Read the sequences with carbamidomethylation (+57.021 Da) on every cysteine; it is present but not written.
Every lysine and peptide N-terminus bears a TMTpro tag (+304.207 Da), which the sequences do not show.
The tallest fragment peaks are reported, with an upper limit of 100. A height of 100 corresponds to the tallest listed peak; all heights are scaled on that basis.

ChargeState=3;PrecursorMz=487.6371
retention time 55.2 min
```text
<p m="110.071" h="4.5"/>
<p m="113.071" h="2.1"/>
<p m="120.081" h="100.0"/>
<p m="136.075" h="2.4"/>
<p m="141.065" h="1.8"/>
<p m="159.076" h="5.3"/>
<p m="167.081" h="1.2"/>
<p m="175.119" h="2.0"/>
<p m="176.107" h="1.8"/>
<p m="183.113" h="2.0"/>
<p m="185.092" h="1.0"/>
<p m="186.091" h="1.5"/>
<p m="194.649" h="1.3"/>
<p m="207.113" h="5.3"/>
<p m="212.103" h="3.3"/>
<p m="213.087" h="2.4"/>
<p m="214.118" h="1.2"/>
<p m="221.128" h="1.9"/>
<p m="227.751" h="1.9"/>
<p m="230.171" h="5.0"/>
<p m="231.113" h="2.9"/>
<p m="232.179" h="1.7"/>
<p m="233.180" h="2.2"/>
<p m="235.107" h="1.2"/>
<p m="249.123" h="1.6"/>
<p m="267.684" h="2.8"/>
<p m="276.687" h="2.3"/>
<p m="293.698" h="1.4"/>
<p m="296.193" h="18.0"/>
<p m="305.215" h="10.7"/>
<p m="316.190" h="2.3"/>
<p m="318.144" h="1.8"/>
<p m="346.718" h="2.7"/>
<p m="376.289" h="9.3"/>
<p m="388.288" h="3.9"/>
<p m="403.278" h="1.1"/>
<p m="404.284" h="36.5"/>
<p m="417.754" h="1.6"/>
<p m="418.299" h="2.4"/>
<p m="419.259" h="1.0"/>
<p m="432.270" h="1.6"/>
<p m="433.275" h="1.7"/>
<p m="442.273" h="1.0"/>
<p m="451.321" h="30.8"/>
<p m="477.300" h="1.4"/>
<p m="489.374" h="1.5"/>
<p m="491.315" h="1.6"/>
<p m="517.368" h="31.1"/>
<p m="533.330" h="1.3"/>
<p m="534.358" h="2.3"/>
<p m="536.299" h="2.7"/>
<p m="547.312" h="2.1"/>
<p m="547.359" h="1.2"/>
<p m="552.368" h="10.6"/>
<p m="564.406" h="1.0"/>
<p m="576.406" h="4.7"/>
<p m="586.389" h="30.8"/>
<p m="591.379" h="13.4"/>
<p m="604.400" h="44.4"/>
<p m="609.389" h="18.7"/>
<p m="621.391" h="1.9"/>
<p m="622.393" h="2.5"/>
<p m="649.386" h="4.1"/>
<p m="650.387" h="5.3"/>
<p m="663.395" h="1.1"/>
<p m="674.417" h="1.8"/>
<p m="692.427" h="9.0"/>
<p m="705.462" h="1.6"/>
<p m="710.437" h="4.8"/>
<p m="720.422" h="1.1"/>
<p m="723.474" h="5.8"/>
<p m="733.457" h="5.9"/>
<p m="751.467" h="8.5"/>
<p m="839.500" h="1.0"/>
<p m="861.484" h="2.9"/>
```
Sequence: VLSFTGTK - near certain
Mods: only the fixed ones
Calculated monoisotopic mass: 1459.8896 Da
Matched intensity: 82%
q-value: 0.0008
From protein: ATP-dependent RNA helicase DHX8 (DHX8, Q14562)
Measured neutral mass: 1459.889 Da
Peak identities:
120.081 immonium F
141.065 internal TG-H2O
159.076 internal TG
207.113 internal SF-CO
221.128 internal FT-CO
231.113 internal FT-H2O
235.107 internal SF
249.123 internal FT
267.684 y2-H2O++
276.687 y2++
296.193 y3-H2O++
305.215 tag ion
346.718 y4-H2O++
376.289 a1
404.284 b1
451.321 y1
489.374 a2
517.368 b2
534.358 y2-H2O
552.368 y2
576.406 a3
586.389 b3-H2O
591.379 y3-H2O
604.400 b3
609.389 y3
692.427 y4-H2O
710.437 y4
723.474 a4
733.457 b4-H2O
751.467 b4
839.500 y5-H2O

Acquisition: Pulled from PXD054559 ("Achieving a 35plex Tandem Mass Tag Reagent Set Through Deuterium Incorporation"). The origin of the sample is Homo sapiens. The sample: material: cells. Protein digestion was performed with trypsin. Peptide fragmentation: HCD.